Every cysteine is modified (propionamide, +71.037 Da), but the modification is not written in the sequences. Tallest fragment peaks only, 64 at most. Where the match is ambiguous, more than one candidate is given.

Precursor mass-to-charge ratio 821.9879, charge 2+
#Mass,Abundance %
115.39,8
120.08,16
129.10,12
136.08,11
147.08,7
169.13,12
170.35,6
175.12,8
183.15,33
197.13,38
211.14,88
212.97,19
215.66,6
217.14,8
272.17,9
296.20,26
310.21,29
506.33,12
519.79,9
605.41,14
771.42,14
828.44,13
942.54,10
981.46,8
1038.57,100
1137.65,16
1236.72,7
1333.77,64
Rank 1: PIVPVVPIGPPPTGFR
Conf.: 99%
Formula: C80H127N19O18
Protein match: Pyruvate carboxylase, mitochondrial (PC, Q29RK2)
Residues: 527-542
Taxon: Bos taurus
Precursor neutral mass: 1641.961 Da
Order not shown by the fragments: P1-I2, P7-I8, P10-F15
Ions assigned: 1038.57 y10 | 211.14 b2 | 1333.77 y13 | 197.13 internal VP | 183.15 a2 | 310.21 b3 | 296.20 internal VPV | 120.08 imm(F) | 1137.65 y11 | 771.42 y7 | 605.41 b6 | 828.44 y8 | 506.33 b5 | 169.13 internal VP-28 | 519.79 y10^2 | 175.12 y1 | 1236.72 y12

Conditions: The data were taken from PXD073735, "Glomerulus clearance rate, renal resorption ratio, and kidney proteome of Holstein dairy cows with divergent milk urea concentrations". Organism: Bos taurus. Conditions of this sample: strain: German Holstein; material: kidney cortex and medulla; medium: total mixed ration, 15% crude protein. enzyme=trypsin. Acquired on Q Exactive HF.